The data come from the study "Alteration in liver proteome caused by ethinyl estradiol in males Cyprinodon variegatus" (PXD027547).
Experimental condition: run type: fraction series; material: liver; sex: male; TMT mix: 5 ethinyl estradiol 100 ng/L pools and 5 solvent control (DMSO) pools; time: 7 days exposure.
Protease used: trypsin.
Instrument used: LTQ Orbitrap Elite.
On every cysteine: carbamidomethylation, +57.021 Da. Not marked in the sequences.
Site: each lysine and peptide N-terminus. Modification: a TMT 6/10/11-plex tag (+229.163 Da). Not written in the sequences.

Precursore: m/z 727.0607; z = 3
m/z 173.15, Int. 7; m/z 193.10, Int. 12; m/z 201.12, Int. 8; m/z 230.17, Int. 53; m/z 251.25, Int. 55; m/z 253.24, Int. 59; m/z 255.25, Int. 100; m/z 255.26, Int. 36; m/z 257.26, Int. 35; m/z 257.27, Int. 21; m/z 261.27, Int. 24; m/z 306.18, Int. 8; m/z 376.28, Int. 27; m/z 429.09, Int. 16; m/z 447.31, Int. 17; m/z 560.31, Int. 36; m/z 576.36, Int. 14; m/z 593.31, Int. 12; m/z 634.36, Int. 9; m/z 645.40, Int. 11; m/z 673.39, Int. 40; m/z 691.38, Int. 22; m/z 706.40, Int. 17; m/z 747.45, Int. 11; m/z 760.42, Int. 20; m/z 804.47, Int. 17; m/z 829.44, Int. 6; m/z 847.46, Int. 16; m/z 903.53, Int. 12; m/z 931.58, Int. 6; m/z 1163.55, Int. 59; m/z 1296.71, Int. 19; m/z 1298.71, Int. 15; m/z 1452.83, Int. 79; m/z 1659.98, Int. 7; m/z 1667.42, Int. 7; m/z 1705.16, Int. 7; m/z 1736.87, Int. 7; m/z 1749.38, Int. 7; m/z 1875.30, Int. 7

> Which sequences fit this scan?
LCGLSSNSDLVLDEAK 99%

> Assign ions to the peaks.
376.28 y1; 447.31 y2; 576.36 y3; 691.38 y4; 804.47 y5; 903.53 y6; 560.31 b3; 673.39 b4; 760.42 b5; 847.46 b6; 1163.55 b9; 829.44 b6-H2O; 645.40 a4; 230.17 cleaved tag